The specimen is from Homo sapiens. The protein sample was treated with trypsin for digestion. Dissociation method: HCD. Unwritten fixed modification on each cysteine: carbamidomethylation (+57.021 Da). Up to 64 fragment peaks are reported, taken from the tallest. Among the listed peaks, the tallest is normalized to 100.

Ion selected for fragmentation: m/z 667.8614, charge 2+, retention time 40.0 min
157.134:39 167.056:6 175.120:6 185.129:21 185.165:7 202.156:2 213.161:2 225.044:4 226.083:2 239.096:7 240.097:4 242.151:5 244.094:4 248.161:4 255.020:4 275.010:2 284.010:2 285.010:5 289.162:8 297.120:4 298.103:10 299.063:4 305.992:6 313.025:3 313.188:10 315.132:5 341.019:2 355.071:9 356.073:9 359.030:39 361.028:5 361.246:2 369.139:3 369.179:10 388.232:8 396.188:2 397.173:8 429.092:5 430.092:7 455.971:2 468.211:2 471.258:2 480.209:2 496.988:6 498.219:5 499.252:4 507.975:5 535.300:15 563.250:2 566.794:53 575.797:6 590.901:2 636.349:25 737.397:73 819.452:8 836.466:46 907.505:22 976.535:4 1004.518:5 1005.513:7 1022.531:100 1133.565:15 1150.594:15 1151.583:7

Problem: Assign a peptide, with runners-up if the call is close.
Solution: ALQN(+0.98)AVTTFVNR
Posterior probability: 99%

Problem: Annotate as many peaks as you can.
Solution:
157.134 → a2
175.120 → y1
185.129 → b2
242.151 → int. LQ
244.094 → int. QN(+0.98)
289.162 → y2
313.188 → b3
315.132 → int. QN(+0.98)A
388.232 → y3
471.258 → a5
499.252 → b5
535.300 → y4
566.794 → y10-H2O++
575.797 → y10++
636.349 → y5
737.397 → y6
836.466 → y7
907.505 → y8
1004.518 → y9-H2O
1005.513 → y9-NH3
1022.531 → y9
1133.565 → y10-NH3
1150.594 → y10

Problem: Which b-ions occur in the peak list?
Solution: b2, b3 and b5.

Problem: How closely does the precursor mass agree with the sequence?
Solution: Error +6.9 ppm vs. calculated m/z 667.8568.

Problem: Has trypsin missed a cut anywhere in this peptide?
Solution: No site was missed.